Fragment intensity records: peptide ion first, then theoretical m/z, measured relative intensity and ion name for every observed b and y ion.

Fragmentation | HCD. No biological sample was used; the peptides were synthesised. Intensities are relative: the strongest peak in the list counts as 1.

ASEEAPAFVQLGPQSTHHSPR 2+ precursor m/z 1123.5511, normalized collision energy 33
159.076:0.039 (b2)
175.119:0.035 (y1)
272.172:0.303 (y2)
288.119:0.048 (b3)
359.204:0.467 (y3)
417.162:0.222 (b4)
488.199:0.179 (b5)
496.263:0.285 (y4)
585.251:0.046 (b6)
633.322:0.186 (y5)
656.289:0.042 (b7)
722.376:0.039 (y13²⁺)
734.369:0.091 (y6)
795.910:0.102 (y14²⁺)
803.357:0.169 (b8)
821.401:0.129 (y7)
879.955:0.686 (y16²⁺)
902.425:0.098 (b9)
915.474:0.153 (y17²⁺)
1030.484:0.035 (b10)
1044.516:0.030 (y19²⁺)
1046.513:0.410 (y9)
1103.534:1.000 (y10)
1216.618:0.416 (y11)
1344.677:0.353 (y12)
1443.745:0.169 (y13)
1590.814:0.089 (y14)
1758.903:0.087 (y16)

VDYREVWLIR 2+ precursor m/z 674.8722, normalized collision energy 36
175.119:0.164 (y1)
215.103:0.011 (b2)
288.203:0.017 (y2)
401.287:0.019 (y3)
474.732:0.008 (b7²⁺)
486.293:0.015 (y7²⁺)
534.267:0.008 (b4)
567.825:1.000 (y8²⁺)
587.366:0.052 (y4)
625.338:0.013 (y9²⁺)
663.310:0.009 (b5)
686.435:0.049 (y5)
762.378:0.025 (b6)
815.477:0.092 (y6)
948.457:0.040 (b7)
1061.542:0.050 (b8)
1174.625:0.016 (b9)

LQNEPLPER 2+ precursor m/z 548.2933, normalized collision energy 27
175.119:0.064 (y1)
242.150:0.937 (b2)
304.162:0.019 (y2)
306.179:0.057 (y5²⁺)
356.193:0.186 (b3)
370.701:0.003 (y6²⁺)
401.214:0.419 (y3)
427.722:0.011 (y7²⁺)
485.235:0.229 (b4)
491.751:0.123 (y8²⁺)
514.298:0.046 (y4)
582.288:0.013 (b5)
611.351:1.000 (y5)
695.372:0.036 (b6)
740.394:0.140 (y6)
792.425:0.002 (b7)
854.437:0.891 (y7)
921.468:0.004 (b8)
982.495:0.023 (y8)

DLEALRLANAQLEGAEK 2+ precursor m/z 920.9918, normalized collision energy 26
147.113:0.240 (y1)
229.118:0.053 (b2)
276.155:0.284 (y2)
347.193:0.135 (y3)
358.161:0.064 (b3)
404.214:0.748 (y4)
429.198:0.026 (b4)
533.257:0.316 (y5)
598.325:0.086 (b11²⁺)
646.341:0.243 (y6)
654.867:0.105 (b12²⁺)
698.383:0.105 (b6)
719.388:0.080 (b13²⁺)
742.415:0.378 (y14²⁺)
747.899:0.102 (b14²⁺)
774.399:0.130 (y7)
783.418:0.081 (b15²⁺)
806.936:0.078 (y15²⁺)
811.467:0.082 (b7)
845.436:0.122 (y8)
847.939:0.077 (b16²⁺)
863.478:1.000 (y16²⁺)
882.504:0.239 (b8)
959.479:0.173 (y9)
996.547:0.177 (b9)
1030.516:0.102 (y10)
1067.584:0.214 (b10)
1143.600:0.070 (y11)
1195.643:0.287 (b11)
1299.702:0.024 (y12)
1308.727:0.239 (b12)
1437.770:0.394 (b13)
1494.791:0.058 (b14)
1565.828:0.117 (b15)

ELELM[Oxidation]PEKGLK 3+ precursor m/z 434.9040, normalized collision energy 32
147.113:0.153 (y1)
223.160:0.009 (y4²⁺)
243.134:0.136 (b2)
260.197:0.027 (y2)
287.682:0.002 (y5²⁺)
317.218:0.150 (y3)
336.208:0.403 (y6²⁺)
409.726:0.271 (y7²⁺)
445.313:0.175 (y4)
466.268:0.087 (y8²⁺)
485.261:0.005 (b4)
530.789:0.067 (y9²⁺)
574.356:0.081 (y5)
587.331:0.010 (y10²⁺)
671.409:1.000 (y6)
818.444:0.068 (y7)
931.528:0.006 (y8)

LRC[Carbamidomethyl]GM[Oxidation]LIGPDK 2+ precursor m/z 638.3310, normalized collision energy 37
147.113:0.546 (y1)
262.140:0.207 (y2)
317.644:0.086 (b5²⁺)
359.193:0.434 (y3)
416.214:1.000 (y4)
529.298:0.113 (y5)
634.280:0.204 (b5)
642.382:0.080 (y6)
747.364:0.213 (b6)
860.448:0.150 (b7)
917.470:0.208 (b8)
1129.549:0.088 (b10)

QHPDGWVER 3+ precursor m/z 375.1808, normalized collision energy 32
175.119:0.770 (y1)
202.119:0.049 (y3²⁺)
239.606:0.005 (b4²⁺)
266.125:0.113 (b2)
295.158:0.004 (y4²⁺)
304.162:0.763 (y2)
363.178:0.013 (b3)
381.182:0.008 (y6²⁺)
403.230:1.000 (y3)
478.204:0.008 (b4)
535.226:0.055 (b5)
589.309:0.049 (y4)
646.331:0.109 (y5)
721.305:0.035 (b6)
761.358:0.048 (y6)
858.410:0.055 (y7)

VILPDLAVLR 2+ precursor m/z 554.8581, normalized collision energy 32
175.119:0.034 (y1)
213.160:0.705 (b2)
288.203:0.014 (y2)
326.244:0.062 (b3)
387.271:0.030 (y3)
392.240:0.438 (y7²⁺)
423.297:0.003 (b4)
448.782:0.157 (y8²⁺)
458.309:0.062 (y4)
571.393:0.194 (y5)
686.420:0.120 (y6)
722.445:0.003 (b7)
783.472:1.000 (y7)
896.556:0.336 (y8)
1009.640:0.019 (y9)

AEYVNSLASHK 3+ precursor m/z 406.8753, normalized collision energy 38
147.113:0.570 (y1)
201.087:0.649 (b2)
284.172:1.000 (y2)
364.150:0.241 (b3)
371.204:0.600 (y3)
442.241:0.985 (y4)
555.325:0.299 (y5)
642.357:0.362 (y6)
756.400:0.499 (y7)
855.468:0.180 (y8)